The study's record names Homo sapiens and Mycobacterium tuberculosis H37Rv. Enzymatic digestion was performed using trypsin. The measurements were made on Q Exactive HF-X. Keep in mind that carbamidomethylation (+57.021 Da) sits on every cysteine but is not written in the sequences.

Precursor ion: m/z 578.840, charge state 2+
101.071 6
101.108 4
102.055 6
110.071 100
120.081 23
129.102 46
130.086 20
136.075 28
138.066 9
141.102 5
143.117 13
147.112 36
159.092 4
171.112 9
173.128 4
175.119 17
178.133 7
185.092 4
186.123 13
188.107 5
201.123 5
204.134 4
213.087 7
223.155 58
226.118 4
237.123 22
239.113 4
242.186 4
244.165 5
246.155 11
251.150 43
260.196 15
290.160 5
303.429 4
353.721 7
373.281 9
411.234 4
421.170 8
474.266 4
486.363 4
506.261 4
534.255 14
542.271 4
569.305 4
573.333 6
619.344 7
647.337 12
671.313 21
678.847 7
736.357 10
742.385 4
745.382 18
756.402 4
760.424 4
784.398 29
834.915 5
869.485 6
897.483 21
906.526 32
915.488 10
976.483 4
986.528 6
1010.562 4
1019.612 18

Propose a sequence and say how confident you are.
HLGAYELLLK
Confidence in the match: secure

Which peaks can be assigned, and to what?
{"147.112": "y1", "260.196": "y2", "373.281": "y3", "486.363": "y4", "906.526": "y8", "1019.612": "y9", "251.150": "b2", "542.271": "b5", "671.313": "b6", "784.398": "b7", "897.483": "b8", "1010.562": "b9", "129.102": "y1-H2O", "130.086": "y1-NH3", "242.186": "y2-H2O", "290.160": "b3-H2O", "223.155": "a2", "756.402": "a7", "869.485": "a8", "143.117": "LG-CO internal", "171.112": "LG internal", "421.170": "GAYE internal", "101.108": "imm K", "102.055": "imm E", "110.071": "imm H", "136.075": "imm Y"}